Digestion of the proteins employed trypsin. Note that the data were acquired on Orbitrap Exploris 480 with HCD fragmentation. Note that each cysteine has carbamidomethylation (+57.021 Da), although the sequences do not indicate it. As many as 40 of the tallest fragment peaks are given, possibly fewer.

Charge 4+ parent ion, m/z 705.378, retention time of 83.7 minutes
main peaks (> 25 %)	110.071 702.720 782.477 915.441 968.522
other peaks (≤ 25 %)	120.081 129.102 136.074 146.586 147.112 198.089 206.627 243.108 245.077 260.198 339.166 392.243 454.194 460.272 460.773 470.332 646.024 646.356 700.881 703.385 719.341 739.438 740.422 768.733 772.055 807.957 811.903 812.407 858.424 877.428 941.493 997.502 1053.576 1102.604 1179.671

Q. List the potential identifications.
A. QNLDELGIGTYHNIAFIHPNTPIIK
Reliability: confident, 99%

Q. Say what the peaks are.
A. 147.112: y(1); 260.198: y(2); 470.332: y(4); 782.477: y(7); 460.272: y(8)^2; 1179.671: y(10); 739.438: y(13)^2; 807.957: y(14)^2; 968.522: y(17)^2; 646.024: y(17)^3; 1053.576: y(19)^2; 702.720: y(19)^3; 740.422: y(20)^3; 243.108: b(2); 129.102: y(1)-H2O; 339.166: b(3)-NH3; 454.194: b(4)-NH3; 719.341: b(13)-H2O^2; 811.903: b(15)-NH3^2; 941.493: b(17)-H2O^2; 700.881: precursor-H2O^4; 245.077: internal-DE; 110.071: immonium H; 120.081: immonium F; 136.074: immonium Y; 646.356: y(17)^3 M+1; 812.407: b(15)-NH3^2 M+1

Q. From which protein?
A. Protein kinase AMP-activated non-catalytic subunit gamma 2 (Prkag2, A0A140UHX4), residues 421 to 445.

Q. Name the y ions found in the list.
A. y1, y2, y4, y7, y8, y10, y13, y14, y17, y19 and y20.

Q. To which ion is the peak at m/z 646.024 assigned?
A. m/z 646.024 is assigned as y(17)^3, that is, the last 17 residues (GTYHNIAFIHPNTPIIK), charge 3+.

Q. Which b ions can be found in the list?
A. b2.